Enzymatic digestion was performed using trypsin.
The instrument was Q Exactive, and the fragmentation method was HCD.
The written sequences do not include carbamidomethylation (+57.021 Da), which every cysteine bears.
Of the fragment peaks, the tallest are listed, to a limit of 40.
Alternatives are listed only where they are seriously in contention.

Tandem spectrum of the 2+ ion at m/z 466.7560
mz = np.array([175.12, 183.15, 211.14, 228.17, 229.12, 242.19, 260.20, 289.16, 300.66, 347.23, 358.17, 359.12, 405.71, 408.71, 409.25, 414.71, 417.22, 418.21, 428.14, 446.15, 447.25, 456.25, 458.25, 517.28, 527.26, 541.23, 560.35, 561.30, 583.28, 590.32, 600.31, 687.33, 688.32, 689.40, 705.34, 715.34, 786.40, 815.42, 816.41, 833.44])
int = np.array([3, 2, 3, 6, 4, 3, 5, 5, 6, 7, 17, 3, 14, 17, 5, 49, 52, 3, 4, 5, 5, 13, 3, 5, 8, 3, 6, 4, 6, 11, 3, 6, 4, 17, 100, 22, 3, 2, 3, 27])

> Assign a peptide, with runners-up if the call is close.
VKDNESLK (firm, 99%)

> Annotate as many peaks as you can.
211.14 (b_2-17) | 228.17 (b_2) | 242.19 (y_2-18) | 260.20 (y_2) | 347.23 (y_3) | 358.17 (KDN internal) | 359.12 (DNE internal) | 408.71 (y_7-17^2) | 417.22 (y_7^2) | 446.15 (DNES internal) | 458.25 (p-17^2) | 590.32 (y_5) | 687.33 (y_6-18) | 688.32 (y_6-17) | 705.34 (y_6) | 786.40 (b_7) | 815.42 (y_7-18) | 816.41 (y_7-17) | 833.44 (y_7)

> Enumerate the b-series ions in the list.
b2 and b7.

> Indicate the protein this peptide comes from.
Fructose-1,6-bisphosphatase/inositol-1-monophosphatase (suhB, O67791), residues 144 to 151.

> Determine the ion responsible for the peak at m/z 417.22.
The peak at m/z 417.22 is assigned to y_7^2, which represents the last 7 residues (KDNESLK), charge 2+.

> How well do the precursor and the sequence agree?
Calculated m/z: 466.7560; error: 0.0 ppm.